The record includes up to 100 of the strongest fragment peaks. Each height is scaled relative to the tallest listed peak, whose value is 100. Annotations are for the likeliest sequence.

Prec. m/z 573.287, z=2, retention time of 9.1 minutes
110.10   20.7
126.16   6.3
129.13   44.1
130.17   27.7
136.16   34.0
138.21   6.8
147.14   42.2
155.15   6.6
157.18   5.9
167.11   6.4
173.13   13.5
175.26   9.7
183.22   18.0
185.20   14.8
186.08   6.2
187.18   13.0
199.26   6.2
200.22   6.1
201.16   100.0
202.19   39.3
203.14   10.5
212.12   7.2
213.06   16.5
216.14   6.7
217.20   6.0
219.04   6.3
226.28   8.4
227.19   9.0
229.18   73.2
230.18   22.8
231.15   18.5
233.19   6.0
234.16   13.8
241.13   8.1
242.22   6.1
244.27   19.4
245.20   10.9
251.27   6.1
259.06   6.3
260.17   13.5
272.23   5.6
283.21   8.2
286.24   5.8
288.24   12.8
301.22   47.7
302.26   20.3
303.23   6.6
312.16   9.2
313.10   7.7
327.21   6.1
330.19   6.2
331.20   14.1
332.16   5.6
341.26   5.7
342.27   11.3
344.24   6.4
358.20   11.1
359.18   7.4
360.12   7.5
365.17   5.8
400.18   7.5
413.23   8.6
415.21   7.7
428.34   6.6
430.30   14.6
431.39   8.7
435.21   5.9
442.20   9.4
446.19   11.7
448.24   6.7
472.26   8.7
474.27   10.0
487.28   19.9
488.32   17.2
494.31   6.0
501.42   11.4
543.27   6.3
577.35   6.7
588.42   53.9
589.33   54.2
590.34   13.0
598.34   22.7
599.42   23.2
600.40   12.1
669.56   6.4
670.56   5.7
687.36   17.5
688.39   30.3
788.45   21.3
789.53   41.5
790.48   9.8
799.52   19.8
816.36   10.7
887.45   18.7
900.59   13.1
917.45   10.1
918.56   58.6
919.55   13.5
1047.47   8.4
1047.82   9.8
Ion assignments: 147.14: y1 +K | 301.22: y3 +GP | 430.30: y4 +E | 487.28: y5 +G | 588.42: y6 +T | 687.36: y7 +V | 344.24: y7++ | 788.45: y8 +T | 917.45: y9 +E | 229.18: b2 +VE | 358.20: b3 +E | 129.13: y1-H2O | 226.28: y2-H2O | 227.19: y2-NH3 | 283.21: y3-H2O | 413.23: y4-NH3 | 201.16: a2 | 330.19: a3 | 244.27: y2 or y5++
Best candidate: VEETVTGEGPK
Confidence in the match: almost certain
Modifications: none
Chemical formula: C48H80N12O20
Monoisotopic mass: 1144.5612 Da
Bond coverage: 8 of 10
Source protein: FUN14 domain-containing protein 1 isoform X1 (412864, A0A7M7GAA5)
Location: 124-134
Protein's organism: Apis mellifera
Residues whose order the peaks leave open: V1-E2, G9-P10

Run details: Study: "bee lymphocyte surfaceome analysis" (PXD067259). Sample species: Apis mellifera. The study maps the cell surface proteome (surfaceome) of honey bee hemocytes to catalogue proteins that mediate immune cell interactions. Hemocytes were shaved with trypsin to release surface peptides, which were analysed by shotgun proteomics alongside transcriptomics. Conditions of this sample: material: hemocytes; extract: cell-surface tryptic shaving peptides. Proteins were cut into peptides with trypsin. Which instrument and fragmentation? Orbitrap Exploris 240 and HCD. Fragments were measured at unit resolution, so match them within 0.5 m/z.